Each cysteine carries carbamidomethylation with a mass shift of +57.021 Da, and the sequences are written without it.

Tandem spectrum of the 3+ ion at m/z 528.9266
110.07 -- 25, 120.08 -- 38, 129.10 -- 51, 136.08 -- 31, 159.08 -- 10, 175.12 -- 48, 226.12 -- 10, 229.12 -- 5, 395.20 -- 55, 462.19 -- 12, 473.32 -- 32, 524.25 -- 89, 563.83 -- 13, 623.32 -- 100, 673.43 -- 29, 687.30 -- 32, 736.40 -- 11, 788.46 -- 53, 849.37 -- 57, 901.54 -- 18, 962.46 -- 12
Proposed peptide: GEGGKDFSAIVEGYR - high, 90%
PTMs: none; Formula: C69H105N19O24; Calculated mass: 1583.7580 Da; Precursor error: -0.0 ppm; Share of listed intensity explained: 62%; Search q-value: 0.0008; Observed mass: 1583.758 Da
Peaks accounted for:
623.32  y5
524.25  y4
849.37  b9
395.20  y3
175.12  y1
120.08  imm(F)
136.08  imm(Y)
962.46  b10
736.40  y6
159.08  a2
229.12  internal VE

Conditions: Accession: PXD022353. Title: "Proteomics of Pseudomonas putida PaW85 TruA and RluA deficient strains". The sample was prepared from Pseudomonas putida KT2440. Experimental condition: strain: PaW85 (KT2440 isogenic); material: whole cells; genotype: wild type; medium: M9 glucose + casamino acids; time: mid-log phase. Proteins were digested with trypsin. For these measurements the instrument was LTQ Orbitrap XL.